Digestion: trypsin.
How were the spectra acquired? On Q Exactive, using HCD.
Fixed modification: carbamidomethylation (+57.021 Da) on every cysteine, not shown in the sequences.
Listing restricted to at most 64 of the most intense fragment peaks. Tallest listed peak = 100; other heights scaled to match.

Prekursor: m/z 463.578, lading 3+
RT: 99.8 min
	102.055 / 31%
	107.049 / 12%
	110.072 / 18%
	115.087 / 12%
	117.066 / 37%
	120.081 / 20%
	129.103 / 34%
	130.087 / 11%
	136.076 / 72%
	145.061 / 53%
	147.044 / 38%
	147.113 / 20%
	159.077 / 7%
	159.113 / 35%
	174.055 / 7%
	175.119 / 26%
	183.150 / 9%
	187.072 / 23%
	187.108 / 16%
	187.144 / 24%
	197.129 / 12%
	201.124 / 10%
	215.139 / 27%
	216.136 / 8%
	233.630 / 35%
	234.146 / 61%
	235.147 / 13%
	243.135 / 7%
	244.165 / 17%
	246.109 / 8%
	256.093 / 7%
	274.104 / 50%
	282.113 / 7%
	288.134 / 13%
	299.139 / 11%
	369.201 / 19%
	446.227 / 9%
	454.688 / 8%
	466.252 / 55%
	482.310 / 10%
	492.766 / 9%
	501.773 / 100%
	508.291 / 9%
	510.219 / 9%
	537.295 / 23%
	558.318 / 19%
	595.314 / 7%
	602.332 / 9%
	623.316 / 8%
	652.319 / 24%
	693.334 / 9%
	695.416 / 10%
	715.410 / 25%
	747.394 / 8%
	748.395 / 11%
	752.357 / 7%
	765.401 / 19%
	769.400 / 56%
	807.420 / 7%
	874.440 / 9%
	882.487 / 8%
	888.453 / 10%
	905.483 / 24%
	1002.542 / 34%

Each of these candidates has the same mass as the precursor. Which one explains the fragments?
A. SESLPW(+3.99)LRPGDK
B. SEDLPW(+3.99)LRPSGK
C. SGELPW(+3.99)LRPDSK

Option: C; peptide: SGELPW(+3.99)LRPDSK.

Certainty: high, 90%
Annotated peaks: 102.055 = imm E, 117.066 = a2, 129.103 = y1-H2O, 130.087 = y1-NH3, 145.061 = b2, 147.113 = y1, 159.077 = GE-CO internal, 187.072 = GE internal, 215.139 = EL-CO internal, 216.136 = y2-H2O, 234.146 = y2, 243.135 = EL internal, 246.109 = a3, 256.093 = b3-H2O, 274.104 = b3, 288.134 = PW(+3.99) internal, 446.227 = y4, 492.766 = y8-H2O 2+, 501.773 = y8 2+, 558.318 = y9 2+, 602.332 = y5, 715.410 = y6, 769.400 = b7-H2O, 888.453 = y7-NH3, 905.483 = y7, 1002.542 = y8